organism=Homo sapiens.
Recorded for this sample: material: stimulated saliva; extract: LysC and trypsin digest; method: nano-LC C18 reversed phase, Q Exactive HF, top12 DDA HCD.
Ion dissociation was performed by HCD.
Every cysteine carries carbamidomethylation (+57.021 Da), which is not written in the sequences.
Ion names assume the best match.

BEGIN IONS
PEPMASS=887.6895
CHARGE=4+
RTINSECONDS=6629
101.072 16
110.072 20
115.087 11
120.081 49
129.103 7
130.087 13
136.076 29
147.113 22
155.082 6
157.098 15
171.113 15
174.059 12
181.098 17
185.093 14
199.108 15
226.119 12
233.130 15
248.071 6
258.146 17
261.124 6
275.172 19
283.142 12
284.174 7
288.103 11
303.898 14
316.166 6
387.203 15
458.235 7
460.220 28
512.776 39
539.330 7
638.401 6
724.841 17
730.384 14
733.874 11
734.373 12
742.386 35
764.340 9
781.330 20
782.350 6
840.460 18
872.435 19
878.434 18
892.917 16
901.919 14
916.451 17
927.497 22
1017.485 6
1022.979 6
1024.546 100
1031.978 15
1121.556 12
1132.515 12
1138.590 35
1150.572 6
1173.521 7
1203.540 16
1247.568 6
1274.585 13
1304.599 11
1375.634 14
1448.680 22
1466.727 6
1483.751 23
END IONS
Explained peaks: 147.113 is y(1) +K; 284.174 is y(2) +H; 539.330 is y(5) +AAL; 638.401 is y(6) +V; 840.460 is y(8) +SD; 927.497 is y(9) +S; 1024.546 is y(10) +P; 512.776 is y(10)++; 1138.590 is y(11) +N; 1483.751 is y(14) +PTF; 742.386 is y(14)++; 872.435 is y(16)++ +PY; 1121.556 is y(22)++; 129.103 is y(1)-H2O; 130.087 is y(1)-NH3; 1466.727 is y(14)-NH3; 733.874 is y(14)-NH3++; 155.082 is internal GP; 157.098 is internal SP-CO; 171.113 is internal AV; 181.098 is internal PT-H2O; 185.093 is internal SP; 199.108 is internal PT; 233.130 is internal PY-CO; 258.146 is internal SAV; 261.124 is internal PY; 460.220 is internal PTFN; 101.072 is Q immonium; 110.072 is H immonium; 120.081 is F immonium; 136.076 is Y immonium; 734.373 is y(14)-NH3++ isotope
Proposed sequence: [Acetyl]-EYVQTVKSSKGGPGSAVSPYPTFNPSSDVAALHK (90%)
Mods: acetylation on the N-terminus
Calculated mass: 3546.7631 Da
Precursor error: -9.6 ppm
Backbone bonds with an ion: 11 of 33
Taxon: Homo sapiens
Observed mass: 3546.729 Da